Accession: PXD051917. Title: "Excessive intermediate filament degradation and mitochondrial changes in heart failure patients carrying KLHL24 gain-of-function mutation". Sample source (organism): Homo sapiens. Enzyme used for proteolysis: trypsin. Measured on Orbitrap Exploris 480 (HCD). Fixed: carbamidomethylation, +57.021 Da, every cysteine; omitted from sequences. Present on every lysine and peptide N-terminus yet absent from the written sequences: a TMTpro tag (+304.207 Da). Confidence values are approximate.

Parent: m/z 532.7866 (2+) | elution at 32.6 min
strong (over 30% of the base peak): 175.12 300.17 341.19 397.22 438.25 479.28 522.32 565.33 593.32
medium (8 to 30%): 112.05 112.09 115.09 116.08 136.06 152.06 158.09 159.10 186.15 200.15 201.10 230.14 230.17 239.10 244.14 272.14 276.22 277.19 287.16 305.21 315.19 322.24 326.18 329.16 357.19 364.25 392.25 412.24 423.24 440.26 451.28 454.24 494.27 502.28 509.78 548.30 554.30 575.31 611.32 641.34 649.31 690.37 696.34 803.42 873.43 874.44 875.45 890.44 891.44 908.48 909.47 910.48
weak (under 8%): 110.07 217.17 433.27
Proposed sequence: SSNPEAR - 0.85; or something unlisted - 0.15
Mods: only the fixed ones
Monoisotopic mass: 1063.5583 Da
Share of listed intensity explained: 34%
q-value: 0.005
Protein match: DNA excision repair protein ERCC-6-like (ERCC6L, Q2NKX8)
Protein positions: 338-344
Species: Homo sapiens
Observed mass: 1063.559 Da
Residues whose order the peaks leave open: E5-A6
Assigned peaks:
- immonium R-NH3, 112.09
- y1-NH3, 158.09
- y1, 175.12
- tag ion, 305.21
- y3-H2O, 357.19
- a1, 364.25
- b1, 392.25
- a2, 451.28
- y4-H2O, 454.24
- b2, 479.28
- a3, 565.33
- b3-H2O, 575.31
- b3, 593.32
- b4, 690.37
- b6-NH3, 873.43